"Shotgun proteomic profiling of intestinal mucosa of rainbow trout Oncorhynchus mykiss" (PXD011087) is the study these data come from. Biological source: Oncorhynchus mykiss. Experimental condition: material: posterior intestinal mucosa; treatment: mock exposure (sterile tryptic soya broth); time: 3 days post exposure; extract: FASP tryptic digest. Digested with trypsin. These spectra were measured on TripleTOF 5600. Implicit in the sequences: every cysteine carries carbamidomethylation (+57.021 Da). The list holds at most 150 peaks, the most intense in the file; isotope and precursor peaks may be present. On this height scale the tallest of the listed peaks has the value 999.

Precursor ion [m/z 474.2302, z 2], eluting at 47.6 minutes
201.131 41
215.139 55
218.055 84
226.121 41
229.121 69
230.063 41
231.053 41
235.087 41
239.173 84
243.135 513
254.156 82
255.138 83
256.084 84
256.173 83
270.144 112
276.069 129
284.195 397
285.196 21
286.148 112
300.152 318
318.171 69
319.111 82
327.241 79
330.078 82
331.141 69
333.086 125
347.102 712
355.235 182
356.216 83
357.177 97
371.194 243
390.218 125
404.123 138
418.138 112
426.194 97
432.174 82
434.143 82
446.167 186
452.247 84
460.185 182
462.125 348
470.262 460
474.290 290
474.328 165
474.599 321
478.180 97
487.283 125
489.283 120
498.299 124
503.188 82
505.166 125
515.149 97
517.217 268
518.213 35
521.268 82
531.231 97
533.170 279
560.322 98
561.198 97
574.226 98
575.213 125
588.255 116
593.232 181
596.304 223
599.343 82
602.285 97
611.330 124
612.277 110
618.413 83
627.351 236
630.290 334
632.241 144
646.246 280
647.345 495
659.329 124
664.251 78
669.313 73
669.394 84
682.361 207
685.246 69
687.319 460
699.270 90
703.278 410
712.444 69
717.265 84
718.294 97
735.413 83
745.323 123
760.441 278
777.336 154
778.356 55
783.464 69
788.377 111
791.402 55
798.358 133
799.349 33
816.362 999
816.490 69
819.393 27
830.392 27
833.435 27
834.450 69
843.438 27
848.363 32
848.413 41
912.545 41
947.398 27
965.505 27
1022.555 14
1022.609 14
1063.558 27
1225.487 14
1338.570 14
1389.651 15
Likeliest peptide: VAIADCGEL
ID confidence: almost certain
Mods: only the fixed ones | Calculated mass: 946.4430 Da | Precursor error: +3.0 ppm | Matched intensity: 41% | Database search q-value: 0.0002 | Stretches of unproven order: V1-A2
Annotation: b8 816.362, int ADC 347.102, y2-18 243.135, b5 470.262, b7 687.319, b3 284.195, b6 630.290, y3-18 300.152, y6-18 646.246, int AIAD 371.194, b4 355.235, y4-18 460.185, y5 593.232, y7 777.336, int ADCG 404.123, b8-18 798.358, y5-18 575.213, int DCG 333.086, b6-18 612.277, b5-18 452.247, a4 327.241, y6 664.251, b7-18 669.313, y3 318.171, b3 13C 285.196